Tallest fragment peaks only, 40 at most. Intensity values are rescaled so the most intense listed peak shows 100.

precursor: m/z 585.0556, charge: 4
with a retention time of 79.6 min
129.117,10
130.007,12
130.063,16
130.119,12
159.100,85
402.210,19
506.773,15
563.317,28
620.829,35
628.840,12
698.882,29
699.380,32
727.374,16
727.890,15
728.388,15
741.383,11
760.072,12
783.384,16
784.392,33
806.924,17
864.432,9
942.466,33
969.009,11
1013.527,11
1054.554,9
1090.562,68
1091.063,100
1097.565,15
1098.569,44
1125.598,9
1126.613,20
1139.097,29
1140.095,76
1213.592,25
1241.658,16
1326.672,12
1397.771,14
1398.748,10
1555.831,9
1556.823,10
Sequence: QQQLPDGTGRDLNAAEALQRR
Assignment confidence: fairly high
Lower-ranked matches: nothing close
Backbone bonds with an ion: 8 of 20; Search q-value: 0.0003; Source protein: Spectrin beta chain (Sptbn2, Q68FG2); Residues: 1821-1841; Precursor neutral mass: 2336.193 Da
Peak assignments: 159.100 is z1 | 402.210 is c3 | 506.773 is z9++ | 563.317 is z10++ | 620.829 is z11++ | 698.882 is z12++ | 699.380 is z12++ iso1 | 727.374 is c6 | 783.384 is c7-H | 784.392 is c7 | 942.466 is c9 | 969.009 is z18++ | 1090.562 is c20++ | 1091.063 is c20++ iso1 | 1097.565 is c10-H | 1098.569 is c10 | 1213.592 is c11 | 1241.658 is z11+H | 1326.672 is c12 | 1555.831 is z14+H | 1556.823 is z14+H iso1

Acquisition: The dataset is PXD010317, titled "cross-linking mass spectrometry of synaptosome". This sample is of Mus musculus origin. Sample conditions: run type: fraction series; strain: C57BL/6; material: hippocampus; extract: synaptosome fraction; treatment: DSSO cross-linking; fraction: SCX fraction 17. Enzyme: trypsin. Fragmentation by ETD; spectra measured on LTQ Orbitrap Elite.